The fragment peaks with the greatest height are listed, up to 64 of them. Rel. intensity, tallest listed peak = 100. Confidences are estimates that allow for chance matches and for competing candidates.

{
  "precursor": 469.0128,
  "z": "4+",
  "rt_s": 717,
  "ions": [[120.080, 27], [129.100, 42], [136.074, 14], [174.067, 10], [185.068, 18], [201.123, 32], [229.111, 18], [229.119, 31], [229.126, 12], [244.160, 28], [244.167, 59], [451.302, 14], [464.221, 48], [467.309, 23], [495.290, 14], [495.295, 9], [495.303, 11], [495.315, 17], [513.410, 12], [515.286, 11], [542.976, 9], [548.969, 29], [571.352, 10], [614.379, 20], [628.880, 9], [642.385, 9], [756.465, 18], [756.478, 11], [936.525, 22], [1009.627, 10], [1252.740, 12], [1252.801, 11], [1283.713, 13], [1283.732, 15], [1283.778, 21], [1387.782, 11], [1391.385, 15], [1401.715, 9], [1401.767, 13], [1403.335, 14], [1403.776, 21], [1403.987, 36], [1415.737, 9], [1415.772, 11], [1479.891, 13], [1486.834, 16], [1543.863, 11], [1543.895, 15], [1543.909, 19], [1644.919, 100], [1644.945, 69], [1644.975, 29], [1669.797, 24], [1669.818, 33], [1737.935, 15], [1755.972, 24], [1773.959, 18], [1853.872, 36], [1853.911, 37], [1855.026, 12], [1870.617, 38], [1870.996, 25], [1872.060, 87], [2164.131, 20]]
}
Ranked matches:
#1 VETGSM(ox)GARLVAAKLEPK	99%
Chemical formula: C80H141N23O26S | Monoisotopic mass: 1872.0139 Da | Share of listed intensity explained: 30% | Cleavages seen: 9 of 17 | Taxon: Homo sapiens | Precursor neutral mass: 1872.022 Da
Marked peaks: 1644.919: y16+; 244.167: y2+; 129.100: y1-H2O+; 201.123: a2+; 229.119: b2+; 548.969: y16+++; 1755.972: y17-H2O+; 614.379: y5+; 1773.959: y17+; 756.465: y7+; 1486.834: y14+; 1252.801: y12+; 1387.782: b14+; 515.286: y15+++; 1543.863: y15+

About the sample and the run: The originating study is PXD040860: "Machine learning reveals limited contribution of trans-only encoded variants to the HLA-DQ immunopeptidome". Organism(s): Homo sapiens. Conditions of this sample: run type: fraction series; strain: IHW09013; material: HLA-homozygous B lymphoblastoid cells; medium: RPMI with 15% fetal bovine serum and sodium pyruvate; extract: HLA-DQ-bound peptides (SPVL3 antibody affinity eluate); fraction: RP-HPLC fraction 20. Measurement was carried out with no protease digestion. Measured on TripleTOF 5600.